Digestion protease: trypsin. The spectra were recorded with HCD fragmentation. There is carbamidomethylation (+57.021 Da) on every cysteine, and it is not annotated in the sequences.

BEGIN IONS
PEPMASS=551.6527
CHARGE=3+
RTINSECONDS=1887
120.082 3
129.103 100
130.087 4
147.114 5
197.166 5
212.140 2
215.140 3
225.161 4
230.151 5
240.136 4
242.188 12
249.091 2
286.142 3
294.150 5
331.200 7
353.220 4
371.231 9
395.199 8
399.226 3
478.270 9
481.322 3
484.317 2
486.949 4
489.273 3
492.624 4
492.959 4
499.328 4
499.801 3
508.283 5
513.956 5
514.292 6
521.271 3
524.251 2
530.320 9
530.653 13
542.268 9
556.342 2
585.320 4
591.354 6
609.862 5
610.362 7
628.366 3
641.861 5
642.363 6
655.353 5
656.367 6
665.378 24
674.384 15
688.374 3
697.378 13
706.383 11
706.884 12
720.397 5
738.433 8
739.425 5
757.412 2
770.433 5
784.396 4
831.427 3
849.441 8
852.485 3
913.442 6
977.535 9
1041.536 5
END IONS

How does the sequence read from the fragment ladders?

With a charge of 3+, the precursor at m/z 551.6527 amounts to 1651.936 Da as a neutral molecule.

The y ladder begins at 19.018 (water plus a proton) and is read from the C-terminus:
y1 147.114: +128.096 = K
y2 294.150: +147.036 = M(+15.99)
y3 395.199: +101.049 = T
y4 542.268: +147.069 = F
y5 655.353: +113.085 = L/I
y6 784.396: +129.043 = E
y7 913.442: +129.046 = E
y8 1041.536: +128.094 = K
Going from the last y ion to the whole peptide (MH+): 611.41 = a gap that this step does not resolve

b fragments, read from the N-terminus, starting with one proton (1.007):
b2 242.188: +241.181 = maybe K + L/I; order not shown
b3 371.231: +129.043 = E
b4 484.317: +113.086 = L/I

Given the precursor mass, the b ion at 484.317 and the y ion at 1041.536 break bonds that are 128.10 apart: K

Result: [gap 241.181]ELKKEELFTM(+15.99)K, incomplete where a mass is shown. Mass does not tell L from I, so L stands for either.

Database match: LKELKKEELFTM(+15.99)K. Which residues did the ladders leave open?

241.181 = LK (calculated 241.179)
Total: 1651.922 Da calculated, 1651.936 Da from the precursor.

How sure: 0.99
Assignments: y1-H2O = 129.10, y11-CH4SO^2 = 674.38, p-CH4SO^3 isotope = 530.65, y11-H2O^2 = 697.38, b2 = 242.19, y11^2 isotope = 706.88, y11^2 = 706.38, p-CH4SO^3 = 530.32, y4-CH4SO = 478.27, b3 = 371.23, y8-CH4SO = 977.54, y4 = 542.27, y7-CH4SO = 849.44, y3 = 395.20, y12-CH4SO^2 = 738.43, y10-CH4SO^2 isotope = 610.36, y3-CH4SO = 331.20, y7 = 913.44, y12^3 isotope = 514.29, y5-CH4SO = 591.35, y10^2 isotope = 642.36, y12^3 = 513.96, y10^2 = 641.86, y2 = 294.15, y10-CH4SO^2 = 609.86, y6-CH4SO = 720.40, y12^2 = 770.43, y2-CH4SO = 230.15, y1 = 147.11, y5 = 655.35, y8 = 1041.54, y9^2 = 585.32, y1-NH3 = 130.09, b2-NH3 = 225.16, int KELK = 499.33, b3-H2O = 353.22, y6 = 784.40, b8^2 = 499.80, F immonium = 120.08, y8-CH4SO^2 = 489.27, y8^2 = 521.27, b4 = 484.32, b9^2 = 556.34